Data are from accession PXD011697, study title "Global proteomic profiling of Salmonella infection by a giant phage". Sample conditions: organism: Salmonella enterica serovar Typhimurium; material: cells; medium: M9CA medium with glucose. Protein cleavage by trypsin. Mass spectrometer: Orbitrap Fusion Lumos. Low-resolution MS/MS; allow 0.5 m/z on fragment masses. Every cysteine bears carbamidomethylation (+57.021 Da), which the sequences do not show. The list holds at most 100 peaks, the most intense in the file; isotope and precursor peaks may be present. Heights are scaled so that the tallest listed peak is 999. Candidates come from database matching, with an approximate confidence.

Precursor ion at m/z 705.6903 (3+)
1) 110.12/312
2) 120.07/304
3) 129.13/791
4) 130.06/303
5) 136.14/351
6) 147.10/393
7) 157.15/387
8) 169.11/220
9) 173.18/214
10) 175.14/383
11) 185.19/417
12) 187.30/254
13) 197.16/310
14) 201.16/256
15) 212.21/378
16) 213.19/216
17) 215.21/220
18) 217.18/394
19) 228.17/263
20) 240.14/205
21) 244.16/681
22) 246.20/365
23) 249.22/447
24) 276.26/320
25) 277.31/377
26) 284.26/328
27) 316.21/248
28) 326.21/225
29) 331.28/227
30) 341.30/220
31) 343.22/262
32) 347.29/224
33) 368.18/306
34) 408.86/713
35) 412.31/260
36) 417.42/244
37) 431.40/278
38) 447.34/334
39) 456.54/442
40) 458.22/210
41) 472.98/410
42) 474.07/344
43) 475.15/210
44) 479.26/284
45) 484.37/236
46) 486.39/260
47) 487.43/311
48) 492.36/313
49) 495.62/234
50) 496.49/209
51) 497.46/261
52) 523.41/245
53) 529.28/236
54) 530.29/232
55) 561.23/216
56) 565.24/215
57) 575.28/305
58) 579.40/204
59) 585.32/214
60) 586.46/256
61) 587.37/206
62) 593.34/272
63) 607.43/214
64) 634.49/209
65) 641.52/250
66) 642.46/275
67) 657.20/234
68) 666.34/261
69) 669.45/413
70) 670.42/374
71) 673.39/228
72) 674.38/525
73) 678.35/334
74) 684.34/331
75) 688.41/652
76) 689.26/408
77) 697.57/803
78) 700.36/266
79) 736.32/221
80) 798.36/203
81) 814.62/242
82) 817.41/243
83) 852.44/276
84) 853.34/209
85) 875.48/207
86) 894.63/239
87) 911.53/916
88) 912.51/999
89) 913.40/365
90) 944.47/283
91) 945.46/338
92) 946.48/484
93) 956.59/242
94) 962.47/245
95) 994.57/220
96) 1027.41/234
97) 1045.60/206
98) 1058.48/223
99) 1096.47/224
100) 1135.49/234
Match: SPVGASGLM(+15.99)QIM(+15.99)PGTATHTVK
How sure: near certain
Theoretical neutral mass: 2114.0500 Da; Error: -0.4 ppm; Explained intensity: 24%; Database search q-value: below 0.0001; Measured neutral mass: 2114.049 Da; Residues whose order the peaks leave open: S1-P2, S6-L8, M9-Q10, G14-A16
Ions assigned:
911.53  y9
129.13  y1-H2O
185.19  b2
669.45  b8
472.98  b10++
147.10  y1
157.15  a2
246.20  y2
284.26  b3
110.12  imm H
944.47  b10
852.44  y16++
228.17  y2-H2O
412.31  b5
586.46  y11++
814.62  y8
529.28  b11++
484.37  y4
347.29  y3
1058.48  y10
341.30  b4
585.32  y5